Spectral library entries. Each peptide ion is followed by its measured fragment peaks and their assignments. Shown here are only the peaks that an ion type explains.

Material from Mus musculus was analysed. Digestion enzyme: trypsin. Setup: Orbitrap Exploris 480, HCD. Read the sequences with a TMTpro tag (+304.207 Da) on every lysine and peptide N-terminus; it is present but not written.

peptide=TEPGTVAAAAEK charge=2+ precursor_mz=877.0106
256.131	5	PGT internal
305.216	25	whole tag
355.200	5	PGTV internal
406.265	38	b1+
426.238	6	PGTVA internal
451.323	51	y1+
497.276	6	PGTVAA internal
507.314	24	a2+
517.300	9	b2-H2O+
535.309	100	b2+
580.367	27	y2+
632.365	4	b3+
651.405	41	y3+
689.386	9	b4+
722.443	33	y4+
762.439	8	a5+
772.418	6	b5-H2O+
790.433	31	b5+
793.480	40	y5+
861.508	9	a6+
864.518	47	y6+
868.005	6	p-H2O++
871.491	12	b6-H2O+
889.501	31	b6+
960.540	30	b7+
963.588	15	y7+
1031.578	37	b8+
1064.640	4	y8+
1102.618	29	b9+
1173.654	9	b10+
1218.710	52	y10+
1302.700	16	b11+
1329.750	5	y11-H2O+
1347.759	7	y11+
Confidence in the match: almost certain, 99%

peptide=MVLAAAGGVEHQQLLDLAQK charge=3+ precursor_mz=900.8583
249.099	12	EH-H2O internal
266.126	24	HQ internal
267.110	19	EH internal
305.215	40	whole tag
394.185	14	HQQ internal
408.262	16	a1+
436.257	60	b1+
451.322	100	y1+
535.326	69	b2+
562.354	25	y2-NH3+
579.382	66	y2+
648.410	66	b3+
650.419	82	y3+
670.873	42	b11++
719.448	82	b4+
734.902	67	b12++
749.444	13	y10++
749.943	16	y10++ iso1
763.504	76	y4+
790.486	70	b5+
798.932	70	b13++
855.475	23	b14++
855.976	32	b14++ iso1
861.524	55	b6+
878.531	76	y5+
918.545	28	b7+
969.531	26	b16++
970.031	48	b16++ iso1
975.566	59	b8+
991.615	66	y6+
1046.641	12	a9+
1074.634	47	b9+
1104.701	40	y7+
1203.679	84	b10+
1215.743	11	y8-NH3+
1232.761	23	y8+
1360.821	12	y9+
1361.820	13	y9+ iso1
Confidence in the match: almost certain, 99%

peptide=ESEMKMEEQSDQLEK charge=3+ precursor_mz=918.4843
305.217	52	whole tag
406.266	19	a1+
434.261	100	b1+
451.324	79	y1+
580.367	63	y2+
607.347	15	b5++
650.337	29	b3+
693.453	41	y3+
737.387	14	b7++
737.890	14	b7++ iso1
781.379	15	b4+
801.911	15	b8++
802.411	19	b8++ iso1
804.486	17	y4-NH3+
821.512	37	y4+
936.542	17	y5+
966.973	22	b11++
967.473	40	b11++ iso1
1023.572	22	y6+
1151.635	16	y7+
Confidence in the match: almost certain, 99%